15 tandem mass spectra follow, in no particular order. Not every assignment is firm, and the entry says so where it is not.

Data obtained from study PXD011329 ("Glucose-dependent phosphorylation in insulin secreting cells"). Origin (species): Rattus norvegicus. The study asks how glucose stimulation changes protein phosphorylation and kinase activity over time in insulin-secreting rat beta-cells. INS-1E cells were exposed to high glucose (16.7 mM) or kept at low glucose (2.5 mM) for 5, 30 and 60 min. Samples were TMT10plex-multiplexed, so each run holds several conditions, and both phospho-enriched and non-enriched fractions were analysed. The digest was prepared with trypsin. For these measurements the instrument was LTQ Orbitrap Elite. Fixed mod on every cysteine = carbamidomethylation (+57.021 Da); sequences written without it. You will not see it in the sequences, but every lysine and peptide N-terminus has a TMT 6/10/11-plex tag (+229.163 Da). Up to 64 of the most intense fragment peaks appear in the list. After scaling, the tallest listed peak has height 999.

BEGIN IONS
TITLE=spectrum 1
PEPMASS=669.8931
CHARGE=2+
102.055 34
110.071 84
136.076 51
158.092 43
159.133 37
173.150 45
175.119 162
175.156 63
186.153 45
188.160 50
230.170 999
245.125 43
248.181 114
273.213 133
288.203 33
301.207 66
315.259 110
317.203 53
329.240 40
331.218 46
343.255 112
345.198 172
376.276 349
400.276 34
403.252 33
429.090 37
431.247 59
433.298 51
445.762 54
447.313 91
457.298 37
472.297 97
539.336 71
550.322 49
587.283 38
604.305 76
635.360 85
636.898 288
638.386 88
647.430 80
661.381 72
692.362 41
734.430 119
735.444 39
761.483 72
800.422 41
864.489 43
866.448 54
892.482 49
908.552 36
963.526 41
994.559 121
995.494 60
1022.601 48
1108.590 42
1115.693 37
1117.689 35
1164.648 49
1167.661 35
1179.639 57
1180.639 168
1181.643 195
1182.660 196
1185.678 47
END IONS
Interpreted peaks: 376.276: y1 +K; 447.313: y2 +A; 647.430: y4 +SL; 761.483: y5 +N; 908.552: y6 +F; 1022.601: y7 +N; 317.203: b1 +S; 431.247: b2 +N; 692.362: b4 +FN; 892.482: b6 +SL; 963.526: b7 +A; 445.762: y6-H2O 2+; 403.252: a2; 550.322: a3; 864.489: a6; 661.381: p-NH3 2+; 230.170: tag ion
Matches:
#1 SNFNSLAK - high
Molecular formula: C54[13C]8H101N13[15N]2O17

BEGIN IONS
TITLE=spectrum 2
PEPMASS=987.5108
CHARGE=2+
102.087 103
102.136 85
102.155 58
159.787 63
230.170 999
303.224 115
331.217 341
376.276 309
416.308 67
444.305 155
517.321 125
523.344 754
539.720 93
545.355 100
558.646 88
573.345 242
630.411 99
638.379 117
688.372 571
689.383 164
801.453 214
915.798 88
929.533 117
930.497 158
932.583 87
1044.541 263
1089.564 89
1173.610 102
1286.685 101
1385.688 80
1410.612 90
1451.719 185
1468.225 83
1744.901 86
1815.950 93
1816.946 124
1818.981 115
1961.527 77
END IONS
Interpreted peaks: 376.276: y1 +K; 523.344: y2 +F; 331.217: b1 +T; 444.305: b2 +L; 573.345: b3 +E; 688.372: b4 +D; 801.453: b5 +L; 1044.541: b7 +QD; 303.224: a1; 416.308: a2; 545.355: a3; 230.170: tag ion
Matches:
#1 TLEDLQDEYDFK - high
Molecular formula: C83[13C]8H138N16[15N]2O30

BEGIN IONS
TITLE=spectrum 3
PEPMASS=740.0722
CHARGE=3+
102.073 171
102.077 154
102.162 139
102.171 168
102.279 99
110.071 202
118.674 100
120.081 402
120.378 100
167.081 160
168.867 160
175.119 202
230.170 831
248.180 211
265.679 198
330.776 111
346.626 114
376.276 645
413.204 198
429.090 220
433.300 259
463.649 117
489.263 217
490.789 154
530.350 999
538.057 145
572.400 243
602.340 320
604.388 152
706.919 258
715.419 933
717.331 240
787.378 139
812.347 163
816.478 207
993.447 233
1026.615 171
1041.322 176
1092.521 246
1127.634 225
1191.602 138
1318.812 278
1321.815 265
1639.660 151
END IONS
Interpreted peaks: 376.276: y1 +K; 433.300: y2 +G; 530.350: y3 +P; 265.679: y3 2+; 602.340: b4; 715.419: b5 +I; 413.204: int PSVE; 120.081: immonium F; 230.170: tag ion
Matches:
#1 VGDTIPSVEVFEGEPGK - fairly high
Molecular formula: C94[13C]8H162N20[15N]2O32

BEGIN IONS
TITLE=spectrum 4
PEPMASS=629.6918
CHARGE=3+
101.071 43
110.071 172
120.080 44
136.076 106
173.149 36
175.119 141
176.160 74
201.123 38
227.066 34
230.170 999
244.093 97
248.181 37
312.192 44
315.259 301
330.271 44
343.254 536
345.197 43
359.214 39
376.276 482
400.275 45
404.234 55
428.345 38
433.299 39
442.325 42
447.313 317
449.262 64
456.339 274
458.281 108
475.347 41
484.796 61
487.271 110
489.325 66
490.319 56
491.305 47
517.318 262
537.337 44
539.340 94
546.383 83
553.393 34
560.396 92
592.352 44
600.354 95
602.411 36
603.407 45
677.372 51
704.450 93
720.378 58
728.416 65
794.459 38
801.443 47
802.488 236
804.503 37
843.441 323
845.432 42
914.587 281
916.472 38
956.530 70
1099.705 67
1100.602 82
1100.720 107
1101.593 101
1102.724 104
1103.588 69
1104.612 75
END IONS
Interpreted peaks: 376.276: y1 +K; 447.313: y2 +A; 560.396: y3 +I; 359.214: b1 +E; 487.271: b2 +Q; 600.354: b3 +L; 728.416: b4 +Q; 843.441: b5 +D; 956.530: b6 +L; 101.071: immonium Q; 230.170: tag ion
Matches:
#1 EQLQDLQDQIAK - high
Molecular formula: C76[13C]8H141N19[15N]2O27

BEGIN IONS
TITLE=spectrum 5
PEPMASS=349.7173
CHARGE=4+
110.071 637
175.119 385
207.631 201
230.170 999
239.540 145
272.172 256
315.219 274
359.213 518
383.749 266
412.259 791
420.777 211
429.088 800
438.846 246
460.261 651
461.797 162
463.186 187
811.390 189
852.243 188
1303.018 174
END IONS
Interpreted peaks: 175.119: y1 +R; 272.172: y2 +P; 315.219: y3 2+ +K; 383.749: y4 2+ +H; 412.259: y5 2+ +G; 359.213: b1 +E; 460.261: b2 +T; 110.071: immonium H; 230.170: tag ion
Matches:
#1 ETLGHKPR - high
Molecular formula: C56[13C]8H108N16[15N]2O16

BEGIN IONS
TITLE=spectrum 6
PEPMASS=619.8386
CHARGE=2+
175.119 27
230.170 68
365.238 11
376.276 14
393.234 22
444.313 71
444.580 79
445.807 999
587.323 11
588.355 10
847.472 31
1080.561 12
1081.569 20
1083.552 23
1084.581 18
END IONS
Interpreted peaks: 175.119: y1 +R; 230.170: tag ion
Matches:
#1 SFQTGTNVR - low

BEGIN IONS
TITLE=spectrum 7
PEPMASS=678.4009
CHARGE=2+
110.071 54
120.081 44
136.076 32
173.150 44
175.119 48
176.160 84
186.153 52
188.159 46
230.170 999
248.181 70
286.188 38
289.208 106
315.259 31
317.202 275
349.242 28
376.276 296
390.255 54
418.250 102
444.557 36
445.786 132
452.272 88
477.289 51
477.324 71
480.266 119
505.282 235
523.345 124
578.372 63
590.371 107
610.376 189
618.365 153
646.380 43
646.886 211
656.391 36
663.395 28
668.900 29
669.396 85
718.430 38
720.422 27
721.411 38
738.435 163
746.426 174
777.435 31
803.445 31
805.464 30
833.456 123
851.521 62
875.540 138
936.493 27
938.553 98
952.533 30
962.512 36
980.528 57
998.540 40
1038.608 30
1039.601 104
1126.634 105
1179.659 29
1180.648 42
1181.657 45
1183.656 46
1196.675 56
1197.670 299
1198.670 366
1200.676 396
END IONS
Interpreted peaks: 376.276: y1 +K; 523.345: y2 +F; 610.376: y3 +S; 738.435: y4 +Q; 851.521: y5 +I; 938.553: y6 +S; 1039.601: y7 +T; 317.202: b1 +S; 418.250: b2 +T; 505.282: b3 +S; 618.365: b4 +I; 746.426: b5 +Q; 833.456: b6 +S; 980.528: b7 +F; 720.422: y4-H2O; 721.411: y4-NH3; 962.512: b7-H2O; 289.208: a1; 390.255: a2; 477.289: a3; 590.371: a4; 718.430: a5; 805.464: a6; 952.533: a7; 669.396: p-H2O 2+; 120.081: immonium F; 230.170: tag ion
Matches:
#1 STSIQSFK - high
Molecular formula: C55[13C]8H104N12[15N]2O18

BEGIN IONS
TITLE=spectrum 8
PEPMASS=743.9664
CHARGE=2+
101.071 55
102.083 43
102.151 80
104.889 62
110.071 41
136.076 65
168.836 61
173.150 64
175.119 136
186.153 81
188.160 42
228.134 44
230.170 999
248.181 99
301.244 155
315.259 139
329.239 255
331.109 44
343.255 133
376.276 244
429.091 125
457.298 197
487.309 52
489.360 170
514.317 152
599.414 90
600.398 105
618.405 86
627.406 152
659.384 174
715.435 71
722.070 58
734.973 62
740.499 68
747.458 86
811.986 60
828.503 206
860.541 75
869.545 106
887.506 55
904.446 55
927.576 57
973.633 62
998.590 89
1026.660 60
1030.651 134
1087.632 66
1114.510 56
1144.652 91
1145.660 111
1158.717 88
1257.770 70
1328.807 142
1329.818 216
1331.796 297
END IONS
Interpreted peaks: 376.276: y1 +K; 489.360: y2 +L; 618.405: y3 +E; 747.458: y4 +E; 860.541: y5 +L; 487.309: y6 2+ +I; 1030.651: y7 +G; 329.239: b1 +V; 457.298: b2 +Q; 514.317: b3 +G; 627.406: b4 +I; 740.499: b5 +L; 869.545: b6 +E; 998.590: b7 +E; 600.398: y3-H2O; 301.244: a1; 599.414: a4; 734.973: p-H2O 2+; 101.071: immonium Q; 230.170: tag ion
Matches:
#1 VQGILEELK - high
Molecular formula: C62[13C]8H121N13[15N]2O19

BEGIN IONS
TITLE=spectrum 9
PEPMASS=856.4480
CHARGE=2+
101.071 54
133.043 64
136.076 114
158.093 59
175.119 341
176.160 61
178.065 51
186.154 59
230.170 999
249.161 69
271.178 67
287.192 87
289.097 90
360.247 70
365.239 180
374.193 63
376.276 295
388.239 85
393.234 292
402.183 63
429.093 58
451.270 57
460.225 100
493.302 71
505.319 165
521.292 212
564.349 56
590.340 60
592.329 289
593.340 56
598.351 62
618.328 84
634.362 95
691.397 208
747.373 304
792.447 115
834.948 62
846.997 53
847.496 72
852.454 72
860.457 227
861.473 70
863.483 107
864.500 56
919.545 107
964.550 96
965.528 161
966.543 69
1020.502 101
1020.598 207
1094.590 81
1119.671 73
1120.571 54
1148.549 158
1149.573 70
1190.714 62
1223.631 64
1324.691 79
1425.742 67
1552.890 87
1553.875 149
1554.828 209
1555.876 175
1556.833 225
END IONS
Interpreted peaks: 175.119: y1 +R; 451.270: y3 +YL; 564.349: y4 +I; 852.454: y6 +CQ; 965.528: y7 +I; 1223.631: y9 +EE; 287.192: b1 +G; 388.239: b2 +T; 618.328: b4 +TE; 747.373: b5 +E; 860.457: b6 +I; 1020.502: b7 +C; 1148.549: b8 +Q; 158.093: y1-NH3; 271.178: y2-NH3; 360.247: a2; 402.183: int ICQ; 101.071: immonium Q; 133.043: immonium C(cam); 136.076: immonium Y; 230.170: tag ion
Matches:
#1 GTTEEICQIYLR - high
Molecular formula: C71[13C]4H123N18[15N]O24S

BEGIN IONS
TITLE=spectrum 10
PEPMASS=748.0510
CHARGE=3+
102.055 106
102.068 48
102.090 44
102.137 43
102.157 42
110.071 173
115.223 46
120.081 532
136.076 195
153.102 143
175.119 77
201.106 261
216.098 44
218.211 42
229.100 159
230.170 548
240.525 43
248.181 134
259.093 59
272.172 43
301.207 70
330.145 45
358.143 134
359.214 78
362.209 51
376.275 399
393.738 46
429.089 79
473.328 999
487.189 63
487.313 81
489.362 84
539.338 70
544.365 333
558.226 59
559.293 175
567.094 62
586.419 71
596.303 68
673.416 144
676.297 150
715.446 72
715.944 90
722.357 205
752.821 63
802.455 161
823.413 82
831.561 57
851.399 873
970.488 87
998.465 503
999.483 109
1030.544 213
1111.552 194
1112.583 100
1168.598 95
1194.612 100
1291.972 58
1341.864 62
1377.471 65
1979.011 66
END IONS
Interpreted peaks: 376.275: y1 +K; 473.328: y2 +P; 544.365: y3 +A; 802.455: y5 +EE; 1030.544: y7 +PM; 301.207: b1 +A; 559.293: b3 +EE; 722.357: b4 +Y; 851.399: b5 +E; 998.465: b6 +F; 1111.552: b7 +L; 201.106: int PM-CO; 229.100: int PM; 259.093: int EE; 358.143: int PME; 362.209: int FLT; 487.189: int PMEE; 558.226: int PMEEA; 102.055: immonium E; 120.081: immonium F; 136.076: immonium Y; 230.170: tag ion
Matches:
#1 AEEYEFLTPMEEAPK - high
Molecular formula: C96[13C]8H158N18[15N]2O32S

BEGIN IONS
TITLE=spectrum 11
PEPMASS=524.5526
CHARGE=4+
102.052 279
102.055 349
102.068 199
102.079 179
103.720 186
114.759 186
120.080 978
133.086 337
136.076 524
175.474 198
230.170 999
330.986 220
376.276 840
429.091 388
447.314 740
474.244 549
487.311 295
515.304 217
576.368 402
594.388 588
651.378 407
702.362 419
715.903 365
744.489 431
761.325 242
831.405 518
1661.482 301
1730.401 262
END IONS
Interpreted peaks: 376.276: y1 +K; 447.314: y2 +A; 594.388: y3 +F; 576.368: y6 2+ +KEA; 474.244: b2 +DE; 702.362: b4 +LD; 831.405: b5 +E; 651.378: b7 2+ +LK; 715.903: b8 2+ +E; 487.311: int KE; 102.055: immonium E; 120.080: immonium F; 230.170: tag ion
Matches:
#1 DELDELKEAFAK - high
Molecular formula: C86[13C]12H158N17[15N]3O29

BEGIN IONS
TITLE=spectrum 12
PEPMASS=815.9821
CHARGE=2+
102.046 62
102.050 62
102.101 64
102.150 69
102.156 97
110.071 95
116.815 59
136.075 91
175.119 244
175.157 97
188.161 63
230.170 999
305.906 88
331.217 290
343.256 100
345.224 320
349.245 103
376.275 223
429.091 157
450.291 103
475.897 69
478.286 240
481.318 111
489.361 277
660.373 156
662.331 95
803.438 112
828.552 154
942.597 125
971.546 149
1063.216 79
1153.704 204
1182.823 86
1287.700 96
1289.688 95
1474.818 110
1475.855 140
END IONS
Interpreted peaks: 376.275: y1 +K; 489.361: y2 +L; 828.552: y5 +PLE; 942.597: y6 +N; 331.217: b1 +T; 478.286: b2 +F; 803.438: b5 +PNN; 450.291: a2; 230.170: tag ion
Matches:
#1 TFPNNPLELK - high
Molecular formula: C70[13C]8H125N15[15N]2O20

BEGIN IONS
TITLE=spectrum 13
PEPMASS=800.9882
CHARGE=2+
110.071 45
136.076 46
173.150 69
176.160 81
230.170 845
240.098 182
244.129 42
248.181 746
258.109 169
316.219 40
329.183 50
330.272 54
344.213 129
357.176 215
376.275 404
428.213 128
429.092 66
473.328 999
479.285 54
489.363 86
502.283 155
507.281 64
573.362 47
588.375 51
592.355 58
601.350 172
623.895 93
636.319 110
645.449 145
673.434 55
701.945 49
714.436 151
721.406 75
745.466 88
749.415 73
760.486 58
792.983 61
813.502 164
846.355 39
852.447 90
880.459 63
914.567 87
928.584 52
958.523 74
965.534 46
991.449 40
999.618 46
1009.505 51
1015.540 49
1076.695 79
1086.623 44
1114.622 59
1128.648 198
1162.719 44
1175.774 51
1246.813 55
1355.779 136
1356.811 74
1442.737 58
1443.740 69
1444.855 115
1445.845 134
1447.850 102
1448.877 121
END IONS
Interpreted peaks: 376.275: y1 +K; 473.328: y2 +P; 502.283: b3 +GSQ; 601.350: b4 +V; 714.436: b5 +L; 813.502: b6 +V; 1128.648: b9 +TVD; 230.170: tag ion
Matches:
#1 GSQVLVTVDPK - high
Molecular formula: C66[13C]8H127N15[15N]2O21

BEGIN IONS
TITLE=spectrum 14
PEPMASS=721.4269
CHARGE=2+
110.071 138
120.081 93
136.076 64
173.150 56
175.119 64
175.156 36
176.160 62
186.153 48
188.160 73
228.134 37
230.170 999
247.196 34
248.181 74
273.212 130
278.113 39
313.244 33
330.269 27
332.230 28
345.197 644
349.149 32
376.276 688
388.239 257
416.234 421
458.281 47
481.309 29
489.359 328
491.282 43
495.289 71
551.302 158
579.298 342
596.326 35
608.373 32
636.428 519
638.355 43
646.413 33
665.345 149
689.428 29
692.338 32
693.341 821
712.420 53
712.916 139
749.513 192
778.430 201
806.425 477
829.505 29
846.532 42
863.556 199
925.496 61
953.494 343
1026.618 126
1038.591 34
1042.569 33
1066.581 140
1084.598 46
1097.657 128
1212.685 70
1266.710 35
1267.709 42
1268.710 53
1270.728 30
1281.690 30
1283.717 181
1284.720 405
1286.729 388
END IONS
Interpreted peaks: 376.276: y1 +K; 489.359: y2 +L; 636.428: y3 +F; 749.513: y4 +I; 863.556: y5 +N; 1026.618: y6 +Y; 1097.657: y7 +A; 345.197: b1 +D; 416.234: b2 +A; 579.298: b3 +Y; 693.341: b4 +N; 806.425: b5 +I; 953.494: b6 +F; 1066.581: b7 +L; 846.532: y5-NH3; 388.239: a2; 551.302: a3; 665.345: a4; 778.430: a5; 925.496: a6; 712.420: p-H2O 2+; 712.916: p-NH3 2+; 228.134: int NI; 278.113: int YN; 349.149: int AYN; 120.081: immonium F; 136.076: immonium Y; 230.170: tag ion
Matches:
#1 DAYNIFLK - high
Molecular formula: C63[13C]8H110N12[15N]2O17

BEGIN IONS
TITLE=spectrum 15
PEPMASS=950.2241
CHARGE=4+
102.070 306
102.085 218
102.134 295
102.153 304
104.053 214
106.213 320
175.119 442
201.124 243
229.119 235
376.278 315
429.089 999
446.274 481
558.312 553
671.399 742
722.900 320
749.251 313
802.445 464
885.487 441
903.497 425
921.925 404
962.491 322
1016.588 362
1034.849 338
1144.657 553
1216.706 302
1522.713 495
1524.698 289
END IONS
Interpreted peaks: 175.119: y1 +R; 446.274: y4 +AVT; 962.491: y9; 1522.713: y16; 558.312: b3 +EAQ; 671.399: b4 +L; 802.445: b5 +M; 903.497: b6 +T; 1016.588: b7 +L; 1144.657: b8 +Q; 885.487: b6-H2O; 104.053: immonium M
Matches:
#1 EAQLMTLQNTSEFDILVIGGGATGCGCALDAVTR - low